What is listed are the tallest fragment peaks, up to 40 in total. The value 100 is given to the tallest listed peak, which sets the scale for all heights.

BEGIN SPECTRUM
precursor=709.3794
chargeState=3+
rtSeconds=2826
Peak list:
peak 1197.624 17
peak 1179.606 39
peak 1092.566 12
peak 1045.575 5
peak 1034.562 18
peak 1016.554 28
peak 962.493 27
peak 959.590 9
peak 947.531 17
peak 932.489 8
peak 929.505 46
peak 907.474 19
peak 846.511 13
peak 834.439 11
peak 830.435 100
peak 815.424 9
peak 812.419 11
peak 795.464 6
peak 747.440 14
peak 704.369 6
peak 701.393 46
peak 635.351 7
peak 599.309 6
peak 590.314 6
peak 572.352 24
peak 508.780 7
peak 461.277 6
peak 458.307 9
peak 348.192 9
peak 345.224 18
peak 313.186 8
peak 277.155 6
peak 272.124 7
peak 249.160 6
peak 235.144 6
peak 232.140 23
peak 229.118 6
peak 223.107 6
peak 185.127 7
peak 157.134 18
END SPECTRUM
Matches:
  AIQPSHSILSYVEENLLGR (almost certain)
Modified residues: none
Monoisotopic mass: 2125.1168 Da
Bond coverage: 13 of 18
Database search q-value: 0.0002
Measured neutral mass: 2125.116 Da
Residues the ladder does not order: A1-I2, P4-S5, H6-I8, G18-R19
Explained peaks: a2 = 157.134, b2 = 185.127, VE internal = 229.118, y2 = 232.140, b3 = 313.186, y3 = 345.224, y4 = 458.307, b10-18(2+) = 508.780, y5 = 572.352, PSHSIL internal = 635.351, y6 = 701.393, b13-18(2+) = 704.369, y7-18 = 812.419, y14(2+) = 815.424, y7 = 830.435, b8 = 834.439, y16(2+) = 907.474, y8 = 929.505, b9 = 947.531, y17-18(2+) = 962.493, b10-18 = 1016.554, b10 = 1034.562, y9 = 1092.566, y10 = 1179.606, b11 = 1197.624

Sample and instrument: Source species: Arabidopsis thaliana. Affinity purification coupled to mass spectrometry in Arabidopsis cell suspension cultures was used to define the composition of the outer kinetochore KMN complex in plants. DSN1, CSM1 (N- and C-terminal GSrhino fusions) and KNL1 (N-terminal fusion) served as baits, each purified in triplicate. Interactors were filtered against a large control AP-MS dataset of non-related baits. Sample details: material: cell suspension culture; extract: GSrhino affinity purification, on-bead digest. Protease used: trypsin. Run on Q Exactive.